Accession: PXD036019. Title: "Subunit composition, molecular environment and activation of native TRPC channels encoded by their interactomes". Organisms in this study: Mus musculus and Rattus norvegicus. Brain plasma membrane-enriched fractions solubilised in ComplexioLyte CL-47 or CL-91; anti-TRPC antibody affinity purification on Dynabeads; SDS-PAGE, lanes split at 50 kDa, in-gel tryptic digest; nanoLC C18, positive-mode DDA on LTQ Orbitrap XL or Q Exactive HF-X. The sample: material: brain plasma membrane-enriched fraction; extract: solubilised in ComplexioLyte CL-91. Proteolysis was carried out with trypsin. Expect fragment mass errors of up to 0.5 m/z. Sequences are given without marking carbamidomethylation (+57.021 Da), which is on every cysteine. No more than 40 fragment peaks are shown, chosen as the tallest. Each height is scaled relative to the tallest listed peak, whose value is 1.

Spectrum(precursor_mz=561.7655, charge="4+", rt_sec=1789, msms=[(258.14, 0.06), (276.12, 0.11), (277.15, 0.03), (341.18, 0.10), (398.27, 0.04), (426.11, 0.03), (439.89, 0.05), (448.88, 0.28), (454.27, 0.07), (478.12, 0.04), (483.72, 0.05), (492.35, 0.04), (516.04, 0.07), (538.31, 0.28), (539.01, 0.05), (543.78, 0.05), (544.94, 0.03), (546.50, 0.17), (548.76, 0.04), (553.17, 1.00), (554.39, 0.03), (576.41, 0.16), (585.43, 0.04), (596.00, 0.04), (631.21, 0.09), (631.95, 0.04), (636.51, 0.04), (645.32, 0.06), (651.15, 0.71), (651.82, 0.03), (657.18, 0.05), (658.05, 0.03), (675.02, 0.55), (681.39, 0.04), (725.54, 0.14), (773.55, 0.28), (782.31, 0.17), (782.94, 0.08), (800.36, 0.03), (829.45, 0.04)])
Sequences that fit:
- RPEAVQNTSADPSEDQKDEK | strong
Modifications: none
Molecular formula: C90H146N28O39
Backbone bonds with an ion: 9 of 19
Source protein: cGMP-dependent 3',5'-cyclic phosphodiesterase (Pde2a, Q01062)
Location: 189-208
Protein's organism: Rattus norvegicus
Observed mass: 2243.033 Da
Fragment assignments:
258.14,y2-18
276.12,y2
341.18,b6^2
448.88,b8^2
454.27,b4
538.31,y9^2
553.17,b5
576.41,b11-18^2
585.43,b11^2
596.00,y10^2
631.21,y11^2
651.15,b18-18^3
675.02,y12^2
681.39,b6
725.54,y13^2
773.55,y14-18^2
782.31,y14^2